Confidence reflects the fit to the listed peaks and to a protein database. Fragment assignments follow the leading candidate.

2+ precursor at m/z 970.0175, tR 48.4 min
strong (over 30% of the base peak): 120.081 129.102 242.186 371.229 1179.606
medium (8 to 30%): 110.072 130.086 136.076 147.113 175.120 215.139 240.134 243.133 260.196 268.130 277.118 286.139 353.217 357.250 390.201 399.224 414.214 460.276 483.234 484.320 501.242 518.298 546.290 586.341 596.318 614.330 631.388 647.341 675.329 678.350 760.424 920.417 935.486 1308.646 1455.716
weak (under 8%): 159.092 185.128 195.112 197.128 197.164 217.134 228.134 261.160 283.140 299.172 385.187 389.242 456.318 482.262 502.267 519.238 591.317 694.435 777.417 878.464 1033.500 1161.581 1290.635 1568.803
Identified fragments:
- 147.113: y1
- 260.196: y2
- 389.242: y3
- 460.276: y4
- 591.317: y5
- 678.350: y6
- 777.417: y7
- 878.464: y8
- 935.486: y9
- 1179.606: y11
- 1308.646: y12
- 1455.716: y13
- 1568.803: y14
- 242.186: b2
- 371.229: b3
- 760.424: b6
- 129.102: y1-18
- 130.086: y1-17
- 1290.635: y12-18
- 353.217: b3-18
- 215.139: int EL-28
- 243.133: int EL
- 261.160: int LF
- 277.118: int FE
- 390.201: int ELF
- 502.267: int PFGTV
- 518.298: int KELF
- 120.081: immonium F
First choice: LKELFEPFGTVSMAEIK (0.99)
Modifications: none | Calculated monoisotopic mass: 1938.0172 Da | Mass error: +1.7 ppm | Share of listed intensity explained: 61% | Backbone bonds with an ion: 14 of 16 | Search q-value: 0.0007 | Protein match: RRM domain-containing protein (PCOR1329_LOCUS2930, A0ABN9PKU2) | Residues: 174-190 | Observed mass: 1938.020 Da | Residues whose order the peaks leave open: L1-K2, P7-F8

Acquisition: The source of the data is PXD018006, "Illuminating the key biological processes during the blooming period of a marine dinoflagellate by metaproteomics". Source species: Prorocentrum donghaiense. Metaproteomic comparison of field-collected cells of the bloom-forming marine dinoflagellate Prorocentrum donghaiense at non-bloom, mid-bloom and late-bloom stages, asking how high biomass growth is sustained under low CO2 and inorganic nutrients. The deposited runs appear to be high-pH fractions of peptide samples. Conditions of this sample: material: cells (field phytoplankton); setting: coastal sea, dinoflagellate bloom area; extract: tryptic peptides, high-pH reversed-phase fraction. The proteins underwent trypsin digestion. Fragment spectra were generated by HCD and measured on Q Exactive HF.